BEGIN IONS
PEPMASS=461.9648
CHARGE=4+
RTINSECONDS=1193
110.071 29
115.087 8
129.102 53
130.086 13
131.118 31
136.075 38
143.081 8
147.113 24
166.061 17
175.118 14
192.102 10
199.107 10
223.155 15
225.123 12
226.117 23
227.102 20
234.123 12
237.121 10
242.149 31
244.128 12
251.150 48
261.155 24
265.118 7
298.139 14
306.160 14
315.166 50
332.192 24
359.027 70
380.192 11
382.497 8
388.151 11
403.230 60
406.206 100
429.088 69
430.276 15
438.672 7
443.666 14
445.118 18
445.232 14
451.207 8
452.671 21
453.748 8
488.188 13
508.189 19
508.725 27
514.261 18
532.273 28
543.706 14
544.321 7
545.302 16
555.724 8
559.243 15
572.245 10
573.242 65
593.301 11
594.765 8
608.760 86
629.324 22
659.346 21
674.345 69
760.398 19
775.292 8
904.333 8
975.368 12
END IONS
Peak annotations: 147.113 is y1, 261.155 is y2, 332.192 is y3, 403.230 is y4, 532.273 is y5, 629.324 is y6, 315.166 is y6^2+, 242.149 is b2, 451.207 is b8^2+, 508.725 is b9^2+, 573.242 is b10^2+, 382.497 is b10^3+, 608.760 is b11^2+, 129.102 is y1-H2O, 130.086 is y1-NH3, 244.128 is y2-NH3, 514.261 is y5-H2O, 306.160 is y6-H2O^2+, 225.123 is b2-NH3, 115.087 is int. AA-CO, 143.081 is int. AA, 199.107 is int. PE-CO, 227.102 is int. PE, 298.139 is int. EAP, 110.071 is H immonium
Likeliest peptide: LQAGHC(cam)PHDEAPEAANK (firm, 99%)
PTMs: carbamidomethylation on C6; Elemental formula: C76H117N25O27S; Calculated monoisotopic mass: 1843.8271 Da; Error: +1.6 ppm; Bonds covered: 10 of 16; Residues the ladder does not order: L1-Q2, A3-H8

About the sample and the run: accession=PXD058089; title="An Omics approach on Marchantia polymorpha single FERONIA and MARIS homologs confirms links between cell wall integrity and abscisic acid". Sample source (organism): Marchantia polymorpha. Recorded for this sample: run type: fraction series; material: thallus with rhizoids; pooled conditions: Tak-1, Tak-2, Mpfer-1, Mpmri-1; extract: strong cation exchange fractionation; fraction: SCX fraction 8. Digested with trypsin. Fragmentation: HCD; instrument: Q Exactive Plus.